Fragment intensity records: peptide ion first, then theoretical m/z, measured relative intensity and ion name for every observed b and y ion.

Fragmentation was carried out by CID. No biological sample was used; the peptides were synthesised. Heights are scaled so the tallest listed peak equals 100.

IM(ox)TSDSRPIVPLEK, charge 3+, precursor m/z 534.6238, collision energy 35
261.1267	6	b2
362.1744	2	b3
404.1869	2	b7++
486.2922	2	y4
519.8190	91	y9++
564.2334	16	b5
577.3324	2	y10++
620.8484	11	y11++
671.3723	100	y12++
728.3792	1	b13++
744.8900	23	y13++
795.4974	2	y7

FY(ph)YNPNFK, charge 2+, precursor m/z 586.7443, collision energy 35
294.1812	5	y2
391.1053	66	b2
391.6952	6	y6++
408.2242	4	y3
505.2769	63	y4
554.1687	20	b3
619.3198	22	y5
668.2116	29	b4
765.2643	4	b5
782.3832	100	y6
879.3073	4	b6
1025.4128	13	y7
1026.3757	13	b7

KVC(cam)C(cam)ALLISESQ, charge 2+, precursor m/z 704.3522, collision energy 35
228.1707	1	b2
234.1084	12	y2
363.1510	3	y3
423.2222	1	b7++
450.1831	43	y4
523.2803	1	b9++
548.2319	5	b4
563.2672	19	y5
587.8016	2	b10++
619.2690	5	b5
631.3176	25	b11++
676.3512	38	y6
732.3531	17	b6
789.4352	6	y7
845.4372	26	b7
860.4724	2	y8
958.5212	100	b8
1020.5031	4	y9
1045.5533	6	b9
1174.5958	15	b10
1180.5337	2	y10
1261.6279	21	b11

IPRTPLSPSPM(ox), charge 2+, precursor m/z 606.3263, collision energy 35
211.1441	2	b2
263.1060	94	y2
350.1380	9	y3
367.2452	8	b3
383.2345	2	b7++
431.7609	2	b8++
447.1908	68	y4
468.2929	12	b4
475.2769	2	b9++
501.2579	2	y9++
523.8033	11	b10++
534.2228	29	y5
549.7842	61	y10++
565.3456	12	b5
678.4297	38	b6
744.3597	10	y7
765.4617	94	b7
845.4073	11	y8
862.5145	4	b8
949.5466	100	b9
1001.5084	5	y9
1046.5994	27	b10
1098.5612	3	y10

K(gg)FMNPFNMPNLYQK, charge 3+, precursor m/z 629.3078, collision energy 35
275.1714	3	y2
366.6785	17	b5++
381.7109	24	y6++
390.2136	2	b2
438.2347	8	y3
440.2127	17	b6++
447.2311	15	y7++
497.2342	33	b7++
504.2526	15	y8++
521.2541	4	b3
551.3188	3	y4
562.7545	78	b8++
577.7868	1	y9++
611.2808	8	b9++
635.2970	16	b4
665.3617	5	y5
668.3022	2	b10++
683.3347	3	y11++
724.8443	5	b11++
732.3497	7	b5
748.8549	3	y12++
762.4145	100	y6
806.3760	9	b12++
822.3891	1	y13++
870.4053	10	b13++
879.4182	11	b6
893.4550	19	y7
993.4611	9	b7
1007.4979	48	y8
1124.5016	7	b8

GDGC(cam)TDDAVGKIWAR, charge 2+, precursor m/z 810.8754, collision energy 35
390.1078	2	b4
432.2354	19	y3
491.1555	2	b5
508.2878	2	y9++
545.3195	21	y4
565.8013	2	y10++
595.2614	1	b12++
606.1824	4	b6
616.3251	6	y11++
673.4144	7	y5
688.3010	1	b13++
696.3405	5	y12++
721.2094	8	b7
724.8512	100	y13++
730.4359	47	y6
782.3646	16	y14++
792.2465	24	b8
829.5043	18	y7
891.3149	7	b9
900.5414	28	y8
948.3364	2	b10
1015.5684	21	y9
1076.4313	3	b11
1130.5953	12	y10
1189.5154	13	b12
1231.6429	8	y11
1375.5947	3	b13
1446.6318	3	b14

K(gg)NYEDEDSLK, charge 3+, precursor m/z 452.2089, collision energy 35
130.6021	2	y2++
147.1128	5	y1
260.1969	7	y2
296.1529	6	y5++
325.1506	66	b4++
347.2289	11	y3
353.6663	43	y6++
357.1881	17	b2
382.6641	42	b5++
418.1876	13	y7++
462.2558	40	y4
499.7193	29	y8++
504.6989	7	b7++
520.2514	27	b3
548.2149	6	b8++
556.7407	2	y9++
591.2985	33	y5
604.7570	10	b9++
649.2940	20	b4
706.3254	100	y6
764.3210	5	b5
835.3680	10	y7

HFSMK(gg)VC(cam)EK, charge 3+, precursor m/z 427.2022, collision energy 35
147.1128	4	y1
268.1309	1	y4++
276.1554	5	y2
285.1346	6	b2
372.1666	4	b3
373.1761	19	b5++
389.1998	100	y5++
436.1860	19	y3
454.7201	2	y6++
498.2361	3	y7++
502.7257	9	b7++
503.2071	14	b4
535.2545	35	y4
567.2469	11	b8++
571.7703	4	y8++
745.3450	2	b5
777.3923	2	y5

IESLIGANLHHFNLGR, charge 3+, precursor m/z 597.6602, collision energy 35
243.1339	7	b2
330.1660	3	b3
440.7305	1	y7++
443.2500	4	b4
554.2939	4	y9++
556.3341	3	b5
589.8125	4	y10++
618.3232	49	y11++
674.8653	34	y12++
731.4073	11	y13++
743.3947	1	y6
774.9233	100	y14++
839.4446	10	y15++

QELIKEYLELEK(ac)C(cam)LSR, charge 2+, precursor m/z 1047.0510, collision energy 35
371.1925	8	b3
375.2350	5	y3
484.2766	9	b4
535.2657	32	y4
595.3159	4	y9++
612.3715	6	b5
630.3477	4	b10++
676.8476	1	y10++
705.3712	70	y5
741.4141	6	b6
805.4163	37	y12++
834.4138	71	y6
859.9371	10	b13++
861.9584	10	y13++
904.4775	9	b7
916.4791	6	b14++
918.5004	36	y14++
947.4979	89	y7
959.9952	5	b15++
983.0217	17	y15++
1017.5615	9	b8
1076.5405	59	y8
1146.6041	18	b9
1189.6245	53	y9
1259.6882	17	b10
1352.6879	95	y10
1388.7307	16	b11
1481.7305	100	y11
1558.8363	15	b12
1609.8254	57	y12
1718.8669	3	b13
1722.9094	13	y13
1831.9510	11	b14
1835.9935	2	y14
1918.9830	4	b15

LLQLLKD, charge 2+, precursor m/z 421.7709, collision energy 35
134.0448	11	y1
227.1754	41	b2
244.6576	1	y4++
262.1397	19	y2
308.6869	9	y5++
355.2340	63	b3
365.2289	3	y6++
375.2238	13	y3
468.3181	15	b4
488.3079	31	y4
581.4021	73	b5
616.3665	100	y5
709.4971	27	b6
729.4505	7	y6

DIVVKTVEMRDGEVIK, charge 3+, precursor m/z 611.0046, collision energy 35
229.1183	18	b2
260.1969	3	y2
328.1867	19	b3
328.7025	3	b6++
359.2653	5	y3
427.2551	7	b4
474.2526	59	y8++
538.7739	8	y9++
545.3293	6	y5
555.3501	1	b5
586.3288	2	b10++
588.3081	7	y10++
638.8319	21	y11++
643.8423	3	b11++
656.3978	5	b6
660.3563	2	y6
672.3530	5	b12++
702.8794	73	y12++
736.8743	14	b13++
752.4136	100	y13++
786.4085	18	b14++
801.9478	88	y14++
842.9506	14	b15++
884.5088	14	b8
947.4979	1	y8

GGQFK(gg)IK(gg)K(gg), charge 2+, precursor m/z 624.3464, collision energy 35
243.1088	12	b3
261.1557	55	y1
373.2032	2	b6++
390.1772	16	b4
494.2722	4	b7++
503.2936	100	y2
567.3250	95	y6++
595.8356	26	y7++
616.3777	99	y3
632.3151	18	b5
745.3992	71	b6
858.5156	39	y4
987.5370	87	b7
1005.5840	25	y5